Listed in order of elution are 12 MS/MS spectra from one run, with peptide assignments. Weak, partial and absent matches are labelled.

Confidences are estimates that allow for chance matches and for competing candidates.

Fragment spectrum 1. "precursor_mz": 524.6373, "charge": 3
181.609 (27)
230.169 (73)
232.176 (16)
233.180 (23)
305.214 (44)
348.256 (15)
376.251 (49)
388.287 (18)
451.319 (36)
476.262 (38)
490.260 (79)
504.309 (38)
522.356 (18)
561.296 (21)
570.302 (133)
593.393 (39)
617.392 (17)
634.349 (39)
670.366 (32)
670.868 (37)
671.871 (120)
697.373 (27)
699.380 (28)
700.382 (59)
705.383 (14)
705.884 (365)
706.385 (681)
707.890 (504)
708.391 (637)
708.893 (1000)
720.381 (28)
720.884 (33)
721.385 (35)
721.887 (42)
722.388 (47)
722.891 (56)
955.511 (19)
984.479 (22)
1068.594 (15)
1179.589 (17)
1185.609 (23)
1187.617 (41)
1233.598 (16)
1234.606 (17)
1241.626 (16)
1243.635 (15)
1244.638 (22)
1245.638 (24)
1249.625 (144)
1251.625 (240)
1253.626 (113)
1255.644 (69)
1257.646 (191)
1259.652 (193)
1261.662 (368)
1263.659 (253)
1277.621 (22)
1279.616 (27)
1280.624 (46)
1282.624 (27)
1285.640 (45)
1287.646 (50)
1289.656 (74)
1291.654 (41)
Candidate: [TMTpro]-AQLGGPEAAK[TMTpro] with a sodium ion in place of a proton (+21.982 Da) (unlocalised), possible
Explained peaks: y1 (451.32), y2 (522.36), y3 (593.39), y7 (955.51), y8 (1068.59), b1 (376.25), b2 (504.31), b3 (617.39), a1 (348.26), intact tag (305.21)

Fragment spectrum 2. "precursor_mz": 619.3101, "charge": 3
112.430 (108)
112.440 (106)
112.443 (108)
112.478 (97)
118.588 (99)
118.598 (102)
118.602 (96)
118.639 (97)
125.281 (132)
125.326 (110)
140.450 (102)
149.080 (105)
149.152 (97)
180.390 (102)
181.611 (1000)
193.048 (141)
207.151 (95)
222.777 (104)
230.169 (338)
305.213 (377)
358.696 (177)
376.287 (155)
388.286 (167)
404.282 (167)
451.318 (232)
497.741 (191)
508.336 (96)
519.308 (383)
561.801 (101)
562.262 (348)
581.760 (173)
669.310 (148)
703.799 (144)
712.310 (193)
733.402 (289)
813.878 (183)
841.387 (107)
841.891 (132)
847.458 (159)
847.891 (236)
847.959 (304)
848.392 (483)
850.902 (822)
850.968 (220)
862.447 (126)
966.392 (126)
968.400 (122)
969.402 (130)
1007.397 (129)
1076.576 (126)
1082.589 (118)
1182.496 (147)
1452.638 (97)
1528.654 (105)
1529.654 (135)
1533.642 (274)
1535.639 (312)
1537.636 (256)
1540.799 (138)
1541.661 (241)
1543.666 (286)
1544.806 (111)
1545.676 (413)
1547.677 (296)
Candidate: [TMTpro]-VDVDEYDENK[TMTpro], carrying a sodium ion in place of a proton (+21.982 Da) at an undetermined site, probable
Explained peaks: y1 (451.32), y5(2+) (497.74), y6(2+) (562.26), y8(2+) (669.31), y9 (1452.64), b1 (404.28), b2 (519.31), b4 (733.40), b5 (862.45), a1 (376.29), intact tag (305.21)

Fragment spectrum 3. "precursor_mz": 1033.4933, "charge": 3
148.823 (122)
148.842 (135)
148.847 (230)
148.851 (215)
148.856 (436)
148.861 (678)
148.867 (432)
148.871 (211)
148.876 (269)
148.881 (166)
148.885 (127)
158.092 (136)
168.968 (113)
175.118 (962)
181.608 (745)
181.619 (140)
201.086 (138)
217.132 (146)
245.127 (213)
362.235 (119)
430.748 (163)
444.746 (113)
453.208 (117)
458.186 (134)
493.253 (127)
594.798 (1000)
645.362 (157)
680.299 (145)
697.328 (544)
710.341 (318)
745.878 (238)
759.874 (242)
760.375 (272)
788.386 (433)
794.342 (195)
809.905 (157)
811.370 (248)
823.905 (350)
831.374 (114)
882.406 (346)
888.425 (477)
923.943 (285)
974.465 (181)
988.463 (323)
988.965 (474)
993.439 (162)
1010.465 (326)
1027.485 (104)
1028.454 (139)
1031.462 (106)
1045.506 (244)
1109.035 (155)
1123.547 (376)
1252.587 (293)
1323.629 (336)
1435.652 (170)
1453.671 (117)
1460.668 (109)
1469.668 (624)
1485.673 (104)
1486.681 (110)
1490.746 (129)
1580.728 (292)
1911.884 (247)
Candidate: [TMTpro]-GSGRPEGGADSSGVGAEAELQANPFYDR, confident
Explained peaks: y1 (175.12), y3 (453.21), y5 (697.33), y6 (811.37), y7 (882.41), y8 (1010.47), y9 (1123.55), y10 (1252.59), y11 (1323.63), y14 (1580.73), b1 (362.24), b6(2+) (444.75), b10(2+) (594.80), b13(2+) (710.34), b14(2+) (759.87), b15(2+) (788.39), b16(2+) (823.91), b17(2+) (888.43), b18(2+) (923.94), b19(2+) (988.46), b21(2+) (1109.04), y1-NH3 (158.09), y5-NH3 (680.30), y6-NH3 (794.34), y8-NH3 (993.44), y12-NH3 (1435.65), b4-NH3 (645.36), b8-NH3(2+) (493.25), b27-H2O(2+) (1453.67), precursor-H2O(3+) (1027.49), int(AE) (201.09), int(PF-CO) (217.13), int(PF) (245.13), b14(2+) isotope (760.38), b19(2+) isotope (988.97)

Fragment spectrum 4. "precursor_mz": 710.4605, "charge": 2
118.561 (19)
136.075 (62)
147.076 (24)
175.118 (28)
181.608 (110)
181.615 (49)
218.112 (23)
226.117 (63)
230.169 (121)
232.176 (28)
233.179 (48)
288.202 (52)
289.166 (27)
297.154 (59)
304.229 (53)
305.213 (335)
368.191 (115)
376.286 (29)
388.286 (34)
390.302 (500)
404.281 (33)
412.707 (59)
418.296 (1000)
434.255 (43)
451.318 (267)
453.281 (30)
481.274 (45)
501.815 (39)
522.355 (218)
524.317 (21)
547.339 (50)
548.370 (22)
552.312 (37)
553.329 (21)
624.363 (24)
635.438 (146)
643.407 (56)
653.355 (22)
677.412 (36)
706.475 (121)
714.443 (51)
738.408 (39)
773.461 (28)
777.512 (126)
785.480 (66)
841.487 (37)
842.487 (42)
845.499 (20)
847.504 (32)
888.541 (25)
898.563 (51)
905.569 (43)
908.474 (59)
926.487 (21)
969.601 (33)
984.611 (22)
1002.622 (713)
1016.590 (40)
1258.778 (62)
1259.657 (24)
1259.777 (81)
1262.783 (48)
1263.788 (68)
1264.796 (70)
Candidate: [TMTpro]-IPQAALAK[TMTpro], confident
Explained peaks: y1 (451.32), y2 (522.36), y3 (635.44), y4 (706.48), y5 (777.51), y6 (905.57), y7 (1002.62), y7(2+) (501.82), b1 (418.30), b3 (643.41), b4 (714.44), b5 (785.48), b6 (898.56), b7 (969.60), y6-NH3 (888.54), a1 (390.30), int(PQ) (226.12), int(PQA) (297.15), int(PQAA) (368.19), int(PQAAL) (481.27), int(PQAALA) (552.31), intact tag (305.21)

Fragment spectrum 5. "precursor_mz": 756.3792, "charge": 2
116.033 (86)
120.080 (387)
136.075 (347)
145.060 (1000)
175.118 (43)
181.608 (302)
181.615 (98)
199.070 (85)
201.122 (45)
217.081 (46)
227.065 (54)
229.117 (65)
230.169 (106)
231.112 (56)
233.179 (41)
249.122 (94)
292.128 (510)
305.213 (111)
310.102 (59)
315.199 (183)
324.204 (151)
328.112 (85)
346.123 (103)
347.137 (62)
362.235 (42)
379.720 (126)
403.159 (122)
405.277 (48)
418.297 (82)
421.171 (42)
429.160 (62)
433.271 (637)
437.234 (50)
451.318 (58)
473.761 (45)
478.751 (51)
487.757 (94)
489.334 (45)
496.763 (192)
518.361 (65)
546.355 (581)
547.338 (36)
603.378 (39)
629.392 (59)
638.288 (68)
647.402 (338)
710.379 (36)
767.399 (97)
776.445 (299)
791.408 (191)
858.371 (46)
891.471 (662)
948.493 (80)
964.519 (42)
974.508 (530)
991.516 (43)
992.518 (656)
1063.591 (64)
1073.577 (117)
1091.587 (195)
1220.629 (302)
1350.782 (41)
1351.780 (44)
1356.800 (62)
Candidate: [TMTpro]-QITEDTVEFGS[Dehydrated], probable
Explained peaks: y2 (145.06), y3 (292.13), y4 (421.17), b1 (433.27), b2 (546.36), b3 (647.40), b4 (776.45), b5 (891.47), b6 (992.52), b7 (1091.59), b8 (1220.63), y4-H2O (403.16), b3-H2O (629.39), b6-H2O (974.51), b7-H2O (1073.58), a1 (405.28), a2 (518.36), a6 (964.52), a7 (1063.59), int(DT-H2O) (199.07), int(TV) (201.12), int(DT) (217.08), int(VE) (229.12), int(TED-H2O) (328.11), int(TED) (346.12), immonium F (120.08), intact tag (305.21)

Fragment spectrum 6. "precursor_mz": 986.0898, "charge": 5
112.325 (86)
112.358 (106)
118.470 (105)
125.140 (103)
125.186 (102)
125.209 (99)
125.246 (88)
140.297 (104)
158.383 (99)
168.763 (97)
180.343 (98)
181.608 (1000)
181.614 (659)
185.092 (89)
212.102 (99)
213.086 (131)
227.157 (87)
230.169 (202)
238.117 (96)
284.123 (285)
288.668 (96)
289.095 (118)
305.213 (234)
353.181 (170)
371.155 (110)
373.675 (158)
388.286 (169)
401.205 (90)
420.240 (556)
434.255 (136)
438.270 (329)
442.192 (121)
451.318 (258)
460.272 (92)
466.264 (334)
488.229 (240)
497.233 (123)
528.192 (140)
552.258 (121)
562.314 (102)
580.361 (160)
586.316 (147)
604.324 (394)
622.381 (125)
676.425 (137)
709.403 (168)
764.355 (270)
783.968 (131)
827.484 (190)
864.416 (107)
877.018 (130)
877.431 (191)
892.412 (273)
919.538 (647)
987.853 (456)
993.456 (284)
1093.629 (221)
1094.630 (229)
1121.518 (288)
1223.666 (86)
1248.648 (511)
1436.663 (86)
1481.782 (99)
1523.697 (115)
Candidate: [TMTpro]-DPSC[Carbamidomethyl]QTQISDSPADASPPTGLPDAEDSEVSSQK[TMTpro]PIEEK[TMTpro] with an M+1 precursor, probable
Explained peaks: y1 (451.32), y2 (580.36), y3 (709.40), y5 (919.54), y5(2+) (460.27), y6(2+) (676.43), y8(2+) (783.97), y9(2+) (827.48), y10(2+) (877.02), y17(2+) (1248.65), y22(3+) (987.85), b1 (420.24), b3 (604.32), b4 (764.36), b5 (892.41), b6 (993.46), b7 (1121.52), b10 (1436.66), b11 (1523.70), b3-H2O (586.32), a5 (864.42), int(PS) (185.09), int(PD) (213.09), int(PAD) (284.12), int(C[Carbamidomethyl]Q) (289.10), int(ASPP) (353.18), int(DSPA) (371.16), int(PADAS) (442.19), int(PPTGL) (466.26), int(PDAED) (528.19), intact tag (305.21)

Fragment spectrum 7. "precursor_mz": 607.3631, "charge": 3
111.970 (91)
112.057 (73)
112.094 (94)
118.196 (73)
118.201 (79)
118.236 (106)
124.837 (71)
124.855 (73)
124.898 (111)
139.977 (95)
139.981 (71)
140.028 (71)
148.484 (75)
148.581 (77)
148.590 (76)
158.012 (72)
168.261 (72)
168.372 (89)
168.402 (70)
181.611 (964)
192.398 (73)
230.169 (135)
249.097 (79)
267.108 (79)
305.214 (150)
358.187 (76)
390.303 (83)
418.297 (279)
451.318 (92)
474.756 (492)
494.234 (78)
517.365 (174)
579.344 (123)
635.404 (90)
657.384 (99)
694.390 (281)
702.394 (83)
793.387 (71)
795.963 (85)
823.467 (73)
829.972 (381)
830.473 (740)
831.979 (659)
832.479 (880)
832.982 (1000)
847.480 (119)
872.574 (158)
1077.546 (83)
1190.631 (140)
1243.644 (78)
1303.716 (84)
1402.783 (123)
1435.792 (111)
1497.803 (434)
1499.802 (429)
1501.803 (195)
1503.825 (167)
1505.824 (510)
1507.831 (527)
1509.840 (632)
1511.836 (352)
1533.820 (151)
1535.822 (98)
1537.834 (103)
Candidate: unassigned

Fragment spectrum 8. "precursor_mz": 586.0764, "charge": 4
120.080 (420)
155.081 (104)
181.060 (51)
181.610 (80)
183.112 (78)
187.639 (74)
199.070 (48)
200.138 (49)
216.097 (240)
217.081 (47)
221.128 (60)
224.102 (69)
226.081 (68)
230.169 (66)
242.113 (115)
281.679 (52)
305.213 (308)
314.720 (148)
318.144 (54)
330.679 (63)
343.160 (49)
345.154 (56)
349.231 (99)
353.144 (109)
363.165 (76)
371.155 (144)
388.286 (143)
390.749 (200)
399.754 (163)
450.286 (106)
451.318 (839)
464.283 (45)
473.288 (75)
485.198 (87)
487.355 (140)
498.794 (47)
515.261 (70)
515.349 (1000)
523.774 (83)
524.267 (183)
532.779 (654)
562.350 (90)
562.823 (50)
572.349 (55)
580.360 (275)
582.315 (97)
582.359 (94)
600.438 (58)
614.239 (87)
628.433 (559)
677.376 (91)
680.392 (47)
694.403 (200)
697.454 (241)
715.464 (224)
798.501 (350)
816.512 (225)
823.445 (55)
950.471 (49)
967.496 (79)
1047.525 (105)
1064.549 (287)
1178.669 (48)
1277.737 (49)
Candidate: [TMTpro]-PLLSTFSQVPGSENEK[TMTpro], confident
Explained peaks: y1 (451.32), y2 (580.36), y3 (694.40), y4 (823.45), y6 (967.50), y7 (1064.55), y7(2+) (532.78), y8(2+) (582.32), b2 (515.35), b3 (628.43), b4 (715.46), b5 (816.51), b8 (1178.67), b9 (1277.74), y2-H2O (562.35), y2-H2O(2+) (281.68), y3-NH3 (677.38), y6-NH3 (950.47), y7-NH3 (1047.53), y7-H2O(2+) (523.77), y7-NH3(2+) (524.27), b4-H2O (697.45), b5-H2O (798.50), a2 (487.36), a3 (600.44), int(PG) (155.08), int(SE-H2O) (199.07), int(SQ) (216.10), int(SE) (217.08), int(PGS-H2O) (224.10), int(PGS) (242.11), int(FSQ-H2O) (345.15), int(FSQ) (363.17), int(PGSE) (371.16), int(PGSEN) (485.20), int(PGSENE) (614.24), immonium F (120.08), intact tag (305.21)

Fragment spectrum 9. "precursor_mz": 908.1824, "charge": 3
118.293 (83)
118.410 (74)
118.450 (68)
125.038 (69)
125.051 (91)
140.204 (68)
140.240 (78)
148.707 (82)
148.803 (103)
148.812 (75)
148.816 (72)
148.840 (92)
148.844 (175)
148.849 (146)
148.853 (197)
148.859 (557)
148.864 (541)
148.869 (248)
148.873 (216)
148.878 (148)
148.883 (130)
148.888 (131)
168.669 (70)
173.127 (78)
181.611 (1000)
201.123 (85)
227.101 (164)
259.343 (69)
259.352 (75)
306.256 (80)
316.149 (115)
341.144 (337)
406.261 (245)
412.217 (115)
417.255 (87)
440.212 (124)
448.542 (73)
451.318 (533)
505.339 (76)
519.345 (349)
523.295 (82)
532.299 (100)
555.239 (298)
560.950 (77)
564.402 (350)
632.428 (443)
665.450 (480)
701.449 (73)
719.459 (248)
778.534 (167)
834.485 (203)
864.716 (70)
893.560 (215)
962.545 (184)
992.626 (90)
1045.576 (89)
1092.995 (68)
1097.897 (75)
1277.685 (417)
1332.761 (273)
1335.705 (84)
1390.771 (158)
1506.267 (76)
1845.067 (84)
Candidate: [TMTpro]-TILSN[Deamidated]QTVDIPENVDITLK[TMTpro], confident
Explained peaks: y1 (451.32), y2 (564.40), y3 (665.45), y4 (778.53), y5 (893.56), y6 (992.63), y9 (1332.76), b1 (406.26), b2 (519.35), b3 (632.43), b4 (719.46), b5 (834.49), b6 (962.55), b9 (1277.69), b10 (1390.77), b4-H2O (701.45), b7-H2O (1045.58), int(LSN[Deamidated]) (316.15), int(PEN) (341.14), int(PENV) (440.21), int(PENVD) (555.24)

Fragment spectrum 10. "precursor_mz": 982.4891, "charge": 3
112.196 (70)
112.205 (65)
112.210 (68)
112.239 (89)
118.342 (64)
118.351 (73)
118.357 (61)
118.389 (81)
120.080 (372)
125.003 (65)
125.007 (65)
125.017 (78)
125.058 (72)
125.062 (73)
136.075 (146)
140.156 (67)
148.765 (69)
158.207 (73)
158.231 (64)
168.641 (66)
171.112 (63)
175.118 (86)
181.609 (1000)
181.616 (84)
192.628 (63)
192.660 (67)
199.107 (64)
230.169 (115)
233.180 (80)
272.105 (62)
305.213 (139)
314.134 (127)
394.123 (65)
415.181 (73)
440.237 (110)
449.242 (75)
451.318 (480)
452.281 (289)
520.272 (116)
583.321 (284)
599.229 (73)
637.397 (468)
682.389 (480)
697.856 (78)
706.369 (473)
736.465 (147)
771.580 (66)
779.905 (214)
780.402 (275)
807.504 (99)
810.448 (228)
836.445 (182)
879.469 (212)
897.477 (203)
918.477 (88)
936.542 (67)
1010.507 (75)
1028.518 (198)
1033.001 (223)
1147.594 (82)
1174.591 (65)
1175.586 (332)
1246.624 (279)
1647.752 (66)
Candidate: [TMTpro]-FMVQSMFAPTDTSDM[Oxidation]EAVWK[TMTpro], probable
Explained peaks: y1 (451.32), y2 (637.40), y3 (736.47), y4 (807.50), y5 (936.54), b1 (452.28), b2 (583.32), b3 (682.39), b4 (810.45), b5 (897.48), b6 (1028.52), b7 (1175.59), b8 (1246.62), b5-H2O (879.47), b6-H2O (1010.51), a7 (1147.59), int(AV) (171.11), int(PT) (199.11), int(PTD) (314.13), int(PTDT) (415.18), immonium F (120.08), intact tag (305.21)

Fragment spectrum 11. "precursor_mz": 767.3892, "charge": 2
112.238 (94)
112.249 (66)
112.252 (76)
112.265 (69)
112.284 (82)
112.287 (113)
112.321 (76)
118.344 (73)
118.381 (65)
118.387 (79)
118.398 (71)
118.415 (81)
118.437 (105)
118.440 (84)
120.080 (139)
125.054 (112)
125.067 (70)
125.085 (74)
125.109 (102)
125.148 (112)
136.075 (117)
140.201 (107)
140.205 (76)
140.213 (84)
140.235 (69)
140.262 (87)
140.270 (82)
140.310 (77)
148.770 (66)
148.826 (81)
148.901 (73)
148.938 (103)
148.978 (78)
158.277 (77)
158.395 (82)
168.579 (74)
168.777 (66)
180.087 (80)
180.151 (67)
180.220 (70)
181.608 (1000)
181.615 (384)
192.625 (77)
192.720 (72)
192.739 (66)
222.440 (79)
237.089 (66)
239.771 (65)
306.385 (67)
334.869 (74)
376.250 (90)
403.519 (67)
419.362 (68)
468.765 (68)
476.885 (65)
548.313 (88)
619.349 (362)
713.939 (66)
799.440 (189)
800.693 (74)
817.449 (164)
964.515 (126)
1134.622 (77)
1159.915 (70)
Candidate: [TMTpro]-GWAPTFLGYSM, confident
Explained peaks: y2 (237.09), b2 (548.31), b3 (619.35), b5 (817.45), b6 (964.52), b8 (1134.62), b5-H2O (799.44), immonium F (120.08), immonium Y (136.08)

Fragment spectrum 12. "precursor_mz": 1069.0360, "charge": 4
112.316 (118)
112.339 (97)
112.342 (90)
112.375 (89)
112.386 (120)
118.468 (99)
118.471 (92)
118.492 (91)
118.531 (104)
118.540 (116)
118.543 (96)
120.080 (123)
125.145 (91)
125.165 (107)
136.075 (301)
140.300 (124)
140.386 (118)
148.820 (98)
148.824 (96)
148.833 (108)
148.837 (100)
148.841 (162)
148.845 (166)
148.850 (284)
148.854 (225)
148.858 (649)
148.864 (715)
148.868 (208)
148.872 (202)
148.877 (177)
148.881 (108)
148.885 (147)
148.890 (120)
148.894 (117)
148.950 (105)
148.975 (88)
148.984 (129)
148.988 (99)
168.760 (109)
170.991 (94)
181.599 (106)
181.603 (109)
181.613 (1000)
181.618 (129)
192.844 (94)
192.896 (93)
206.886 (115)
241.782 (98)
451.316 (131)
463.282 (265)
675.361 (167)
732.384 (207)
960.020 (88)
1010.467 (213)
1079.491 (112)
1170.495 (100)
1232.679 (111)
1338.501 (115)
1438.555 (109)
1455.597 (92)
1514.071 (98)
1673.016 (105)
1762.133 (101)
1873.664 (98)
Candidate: [TMTpro]-ASPDGYDC[Carbamidomethyl]YFDNVGGEFSNTVIGQMK[TMTpro]K[TMTpro]FGR with an M+1 precursor, possible
Explained peaks: y9 (1673.02), y17(2+) (1232.68), b2 (463.28), b4 (675.36), b5 (732.38), b7 (1010.47), b8 (1170.50), immonium F (120.08), immonium Y (136.08)

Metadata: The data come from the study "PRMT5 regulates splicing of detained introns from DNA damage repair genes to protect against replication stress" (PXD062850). organism=Homo sapiens. Sample details: material: Merkel cell carcinoma cells. Protein cleavage by trypsin. Measured on Orbitrap Eclipse (HCD).